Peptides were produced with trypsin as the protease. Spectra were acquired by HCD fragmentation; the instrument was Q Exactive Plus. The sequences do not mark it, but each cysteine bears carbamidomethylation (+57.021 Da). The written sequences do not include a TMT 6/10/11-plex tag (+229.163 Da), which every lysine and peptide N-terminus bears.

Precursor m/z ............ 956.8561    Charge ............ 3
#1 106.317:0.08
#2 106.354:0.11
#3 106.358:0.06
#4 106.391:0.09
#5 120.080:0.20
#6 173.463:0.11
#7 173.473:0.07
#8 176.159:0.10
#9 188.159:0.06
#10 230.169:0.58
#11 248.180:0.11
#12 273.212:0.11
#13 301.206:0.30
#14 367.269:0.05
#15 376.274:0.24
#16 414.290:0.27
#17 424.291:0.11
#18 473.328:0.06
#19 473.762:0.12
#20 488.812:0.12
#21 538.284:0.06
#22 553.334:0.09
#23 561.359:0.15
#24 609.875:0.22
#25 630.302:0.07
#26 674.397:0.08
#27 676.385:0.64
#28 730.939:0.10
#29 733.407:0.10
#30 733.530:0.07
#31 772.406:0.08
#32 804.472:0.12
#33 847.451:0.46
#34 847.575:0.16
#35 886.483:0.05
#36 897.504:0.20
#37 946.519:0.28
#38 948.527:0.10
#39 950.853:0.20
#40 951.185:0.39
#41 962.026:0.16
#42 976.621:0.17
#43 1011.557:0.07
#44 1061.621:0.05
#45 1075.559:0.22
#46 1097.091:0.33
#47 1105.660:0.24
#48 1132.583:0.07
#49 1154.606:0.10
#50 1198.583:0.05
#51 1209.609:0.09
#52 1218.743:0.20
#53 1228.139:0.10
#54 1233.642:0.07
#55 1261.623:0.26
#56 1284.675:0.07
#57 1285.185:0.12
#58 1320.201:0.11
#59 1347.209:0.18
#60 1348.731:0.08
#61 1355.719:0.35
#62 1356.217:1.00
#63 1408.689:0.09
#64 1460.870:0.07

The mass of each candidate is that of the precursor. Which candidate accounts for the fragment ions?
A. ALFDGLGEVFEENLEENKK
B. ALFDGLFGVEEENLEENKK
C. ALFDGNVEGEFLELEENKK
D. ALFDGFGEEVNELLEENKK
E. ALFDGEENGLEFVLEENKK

C
Matched ions (b and y): 20 for A, 20 for B, 33 for C, 23 for D and 20 for E.

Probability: 0.99
Fragment ions:
  120.080 immonium F
  230.169 intact tag
  273.212 a1
  301.206 b1
  367.269 y2++
  376.274 y1
  414.290 b2
  424.291 y3++
  488.812 y4++
  553.334 y5++
  561.359 b3
  609.875 y6++
  674.397 y7++
  676.385 b4
  730.939 y8++
  733.407 b5
  733.530 y2
  804.472 y9++
  847.451 b6
  847.575 y3
  897.504 y11++
  946.519 b7
  950.853 parent-H2O+++
  951.185 parent-NH3+++
  962.026 y12++
  976.621 y4
  1011.557 y13++
  1075.559 b8
  1097.091 y15++
  1105.660 y5
  1132.583 b9
  1154.606 y16++
  1218.743 y6
  1228.139 y17++
  1261.623 b10
  1284.675 y18++
  1285.185 y18++ M+1
  1408.689 b11
  1460.870 y8